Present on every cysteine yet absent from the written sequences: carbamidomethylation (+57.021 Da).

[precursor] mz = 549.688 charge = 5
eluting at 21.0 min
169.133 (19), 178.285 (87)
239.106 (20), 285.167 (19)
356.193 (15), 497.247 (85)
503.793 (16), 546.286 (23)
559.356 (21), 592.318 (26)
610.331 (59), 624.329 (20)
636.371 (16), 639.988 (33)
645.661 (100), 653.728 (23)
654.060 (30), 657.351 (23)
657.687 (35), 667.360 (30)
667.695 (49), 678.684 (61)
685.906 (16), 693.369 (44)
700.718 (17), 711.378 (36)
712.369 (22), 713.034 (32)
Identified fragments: 559.356 y5+, 503.793 y9++, 636.371 y11++, 685.906 y12++, 592.318 y15+++, 645.661 y16+++, 678.684 y17+++, 712.369 y18+++, 285.167 b2+, 497.247 b4+, 610.331 b5+, 711.378 b6+, 356.193 b6++, 693.369 b6-H2O+, 546.286 prec-NH3^5
Interpretation: RQPDLTVCM[Oxidation]EQVHKPHNVSAIIR
Confidence: high
Modifications: oxidation on M9; Theoretical neutral mass: 2743.4010 Da; Share of listed intensity explained: 57%; Backbone bonds with an ion: 10 of 22; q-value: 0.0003; Source protein: tRNA (guanosine(18)-2'-O)-methyltransferase (trmH, P0AGJ3); Protein positions: 16-38; Neutral mass: 2743.404 Da; Residues whose order the peaks leave open: R1-Q2, P3-D4, M9-Q11, H13-K14, P15-V18, S19-R23

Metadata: The origin of the sample is Escherichia coli. Sample conditions: run type: fraction series; strain: K12; material: affinity pull-down eluate from cell lysate; genotype: SPA-tagged yacL; treatment: anti-FLAG pull-down, bait YacL; extract: sulfo-SDA crosslinked tryptic peptides, peptide size exclusion fraction; fraction: SEC fraction 08. Peptides were produced with trypsin as the protease. Analysis was carried out on Orbitrap Fusion Lumos.